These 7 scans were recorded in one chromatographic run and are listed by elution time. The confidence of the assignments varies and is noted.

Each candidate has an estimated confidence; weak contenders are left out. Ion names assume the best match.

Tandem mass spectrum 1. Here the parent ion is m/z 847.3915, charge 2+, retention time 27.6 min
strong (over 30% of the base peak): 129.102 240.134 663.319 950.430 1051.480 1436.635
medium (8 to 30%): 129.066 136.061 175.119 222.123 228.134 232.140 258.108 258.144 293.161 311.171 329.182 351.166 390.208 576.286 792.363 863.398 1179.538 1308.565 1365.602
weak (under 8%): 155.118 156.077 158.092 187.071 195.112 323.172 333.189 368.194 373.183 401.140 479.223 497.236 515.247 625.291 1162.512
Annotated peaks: 175.119 [y(1) +R]; 232.140 [y(2) +G]; 333.189 [y(3) +T]; 390.208 [y(4) +G]; 576.286 [y(5) +W]; 663.319 [y(6) +S]; 792.363 [y(7) +E]; 863.398 [y(8) +A]; 950.430 [y(9) +S]; 1051.480 [y(10) +T]; 1179.538 [y(11) +Q]; 1308.565 [y(12) +E]; 1365.602 [y(13) +G]; 1436.635 [y(14) +A]; 258.144 [b(2) +EK]; 329.182 [b(3) +A]; 515.247 [b(5) +GE]; 158.092 [y(1)-NH3]; 373.183 [y(4)-NH3]; 1162.512 [y(11)-NH3]; 240.134 [b(2)-H2O]; 311.171 [b(3)-H2O]; 368.194 [b(4)-H2O]; 497.236 [b(5)-H2O]; 625.291 [b(6)-H2O]; 129.066 [int AG]; 187.071 [int GE]; 258.108 [int EQ]
Leading candidate: EKAGEQTSAESWGTGR (99%)
Error: -1.1 ppm | Explained intensity: 72% | Cleavages seen: 14 of 15 | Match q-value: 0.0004 | Cleavage: one end was not made by the enzyme

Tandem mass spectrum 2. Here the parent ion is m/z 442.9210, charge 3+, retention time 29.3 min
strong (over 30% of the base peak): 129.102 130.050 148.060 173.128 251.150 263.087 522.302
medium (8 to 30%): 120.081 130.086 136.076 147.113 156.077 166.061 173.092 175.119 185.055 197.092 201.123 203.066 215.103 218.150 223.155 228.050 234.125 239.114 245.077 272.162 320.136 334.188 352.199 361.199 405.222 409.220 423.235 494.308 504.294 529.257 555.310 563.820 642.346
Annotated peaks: 147.113 [y(1) +K]; 218.150 [y(2) +A]; 563.820 [y(10) 2+]; 201.123 [b(2) +TV]; 555.310 [b(10) 2+]; 129.102 [y(1)-H2O]; 130.086 [y(1)-NH3]; 173.128 [a(2)]
Leading candidate: TVVRDLDRPGAK (65%) / anything else (35%)

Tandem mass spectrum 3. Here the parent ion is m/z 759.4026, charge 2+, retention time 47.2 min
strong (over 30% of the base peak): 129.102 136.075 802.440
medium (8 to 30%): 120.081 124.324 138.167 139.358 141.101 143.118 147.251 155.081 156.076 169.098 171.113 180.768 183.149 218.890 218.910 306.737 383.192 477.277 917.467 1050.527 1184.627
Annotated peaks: 477.277 [y(4)]; 802.440 [y(7) +PLD]; 917.467 [y(8) +D]; 1184.627 [y(11) +PAV]; 171.113 [b(2) +GI]; 143.118 [a(2)]; 141.101 [int PA-CO]; 169.098 [int PA]; 383.192 [int PAVD]; 136.075 [Y immonium]
Leading candidate: GIYPAVDPLDSKSR (90%)
Error: +1.4 ppm | Explained intensity: 57% | Cleavages seen: 5 of 13 | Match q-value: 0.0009 | Cleavage: one end was not made by the enzyme

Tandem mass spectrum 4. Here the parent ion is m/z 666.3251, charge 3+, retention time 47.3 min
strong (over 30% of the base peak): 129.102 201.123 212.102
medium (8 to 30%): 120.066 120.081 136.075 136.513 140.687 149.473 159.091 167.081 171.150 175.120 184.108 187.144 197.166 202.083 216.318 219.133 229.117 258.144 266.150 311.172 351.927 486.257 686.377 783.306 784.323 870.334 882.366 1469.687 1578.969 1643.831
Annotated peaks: 120.066 [y(1) +T]; 219.133 [y(2) +V]; 486.257 [b(4)]; 686.377 [b(6) +LS]; 201.123 [y(2)-H2O]
Leading candidate: KLEDLSPSTHNMDVPNVT (60%) / anything else (40%)

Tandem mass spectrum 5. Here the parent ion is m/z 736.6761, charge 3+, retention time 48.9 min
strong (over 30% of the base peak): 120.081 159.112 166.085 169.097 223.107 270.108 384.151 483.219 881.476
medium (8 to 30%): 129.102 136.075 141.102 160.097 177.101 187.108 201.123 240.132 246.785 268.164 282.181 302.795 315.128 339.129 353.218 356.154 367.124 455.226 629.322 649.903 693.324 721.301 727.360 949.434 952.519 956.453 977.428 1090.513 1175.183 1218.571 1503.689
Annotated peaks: 166.085 [y(1) +F]; 223.107 [y(2) +G]; 187.108 [b(2) +SV]; 721.301 [b(6)]; 977.428 [b(8) +QQ]; 1090.513 [b(9) +L]; 1218.571 [b(10) +Q]; 1503.689 [b(13) +EGV]; 169.097 [b(2)-H2O]; 159.112 [a(2)]; 949.434 [a(8)]; 270.108 [int PGD]; 315.128 [int QEG]; 384.151 [int PGDN]; 483.219 [int PGDNV]; 120.081 [F immonium]
Leading candidate: SVEMHHQQLQEGVPGDNVGF (90%)
Error: -0.0 ppm | Explained intensity: 55% | Cleavages seen: 8 of 19 | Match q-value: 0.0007 | Cleavage: one end was not made by the enzyme

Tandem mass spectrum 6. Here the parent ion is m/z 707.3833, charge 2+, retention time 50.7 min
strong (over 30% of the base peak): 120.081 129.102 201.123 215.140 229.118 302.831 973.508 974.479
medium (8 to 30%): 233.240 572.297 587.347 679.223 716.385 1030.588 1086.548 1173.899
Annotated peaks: 587.347 [y(5)]; 716.385 [y(6) +E]; 973.508 [y(8) +EQ]; 229.118 [b(2) +VE]; 201.123 [a(2)]
Leading candidate: VEVLEQELVRAE (90%)
Error: +0.7 ppm | Explained intensity: 42% | Cleavages seen: 4 of 11 | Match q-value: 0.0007 | Cleavage: one end was not made by the enzyme

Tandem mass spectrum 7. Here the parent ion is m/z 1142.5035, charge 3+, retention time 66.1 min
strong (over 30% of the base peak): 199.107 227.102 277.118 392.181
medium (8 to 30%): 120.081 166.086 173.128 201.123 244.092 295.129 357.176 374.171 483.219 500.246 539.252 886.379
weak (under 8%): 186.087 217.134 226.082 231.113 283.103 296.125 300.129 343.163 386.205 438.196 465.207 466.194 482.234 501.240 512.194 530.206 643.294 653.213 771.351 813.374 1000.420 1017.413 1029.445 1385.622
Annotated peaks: 166.086 [y(1) +F]; 295.129 [y(2) +E]; 392.181 [y(3) +P]; 539.252 [y(4) +F]; 201.123 [b(2) +SL]; 386.205 [b(4) +GQ]; 500.246 [b(5) +N]; 813.374 [b(8) +PSE]; 1029.445 [b(10) +SE]; 1385.622 [b(13) +LQD]; 277.118 [y(2)-H2O]; 374.171 [y(3)-H2O]; 482.234 [b(5)-H2O]; 483.219 [b(5)-NH3]; 173.128 [a(2)]; 186.087 [int GQ]; 199.107 [int PE-CO]; 227.102 [int PE]; 244.092 [int QD]; 300.129 [int GQN]; 343.163 [int NEV]; 357.176 [int LQD]; 530.206 [int PSESE]; 643.294 [int PSESEL]; 120.081 [F immonium]
Leading candidate: SLGQNPSESELQDMINEVDADNNGTIDFPEF (90%)
Error: -0.1 ppm | Explained intensity: 83% | Cleavages seen: 10 of 30 | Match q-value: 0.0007 | Cleavage: one end was not made by the enzyme

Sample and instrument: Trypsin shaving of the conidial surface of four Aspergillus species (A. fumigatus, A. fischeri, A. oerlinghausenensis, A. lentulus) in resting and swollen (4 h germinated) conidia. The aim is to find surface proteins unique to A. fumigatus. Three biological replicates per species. Recorded for this sample: material: conidial surface peptides (trypsin shaving); medium: potato dextrose agar. Cleaved with trypsin. Instrument of acquisition: Q Exactive HF.